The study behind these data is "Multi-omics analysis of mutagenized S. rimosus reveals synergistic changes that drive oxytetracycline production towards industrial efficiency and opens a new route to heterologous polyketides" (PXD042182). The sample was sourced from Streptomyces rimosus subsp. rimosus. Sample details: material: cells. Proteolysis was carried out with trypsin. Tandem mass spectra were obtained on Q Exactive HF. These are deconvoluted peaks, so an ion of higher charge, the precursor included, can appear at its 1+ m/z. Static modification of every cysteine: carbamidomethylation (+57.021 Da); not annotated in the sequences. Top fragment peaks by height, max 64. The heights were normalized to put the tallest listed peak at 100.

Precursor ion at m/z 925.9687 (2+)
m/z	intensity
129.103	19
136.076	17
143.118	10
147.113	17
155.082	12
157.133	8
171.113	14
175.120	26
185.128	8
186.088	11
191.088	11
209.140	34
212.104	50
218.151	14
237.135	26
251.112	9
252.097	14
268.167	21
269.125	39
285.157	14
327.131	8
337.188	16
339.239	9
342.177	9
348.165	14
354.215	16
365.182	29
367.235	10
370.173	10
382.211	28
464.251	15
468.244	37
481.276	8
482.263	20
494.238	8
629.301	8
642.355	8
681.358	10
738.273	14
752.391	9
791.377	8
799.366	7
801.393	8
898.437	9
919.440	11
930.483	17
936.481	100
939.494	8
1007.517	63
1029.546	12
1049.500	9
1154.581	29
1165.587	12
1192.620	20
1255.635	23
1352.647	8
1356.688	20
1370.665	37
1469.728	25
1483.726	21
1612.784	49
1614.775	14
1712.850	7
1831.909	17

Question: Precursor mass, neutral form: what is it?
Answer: 1849.923 Da = 2 × (m/z − 1.00728).

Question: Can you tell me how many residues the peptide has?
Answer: 18 residues long.

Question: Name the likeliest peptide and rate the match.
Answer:
- NPGLVDTFAPSANVSYAK	confident

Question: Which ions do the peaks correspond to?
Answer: 129.103 [y1-H2O], 136.076 [immonium Y], 143.118 [internal-GL-CO], 147.113 [y1], 155.082 [internal-PG], 171.113 [internal-GL], 186.088 [internal-AN], 212.104 [b2], 218.151 [y2], 251.112 [b3-H2O], 252.097 [b3-NH3], 268.167 [internal-PGL], 269.125 [b3], 285.157 [internal-ANV], 354.215 [a4], 365.182 [b4-NH3], 367.235 [internal-PGLV], 370.173 [internal-PSAN], 382.211 [b4], 464.251 [b5-NH3], 468.244 [y4], 481.276 [b5], 482.263 [internal-PGLVD], 681.358 [y6], 752.391 [y7], 898.437 [b9-NH3], 936.481 [y9], 1007.517 [y10], 1154.581 [y11], 1255.635 [y12], 1352.647 [y13-H2O], 1370.665 [y13], 1469.728 [y14]

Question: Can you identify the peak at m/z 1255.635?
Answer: The ion y12 gives the peak at m/z 1255.635; it corresponds to the last 12 residues (TFAPSANVSYAK), charge 1+.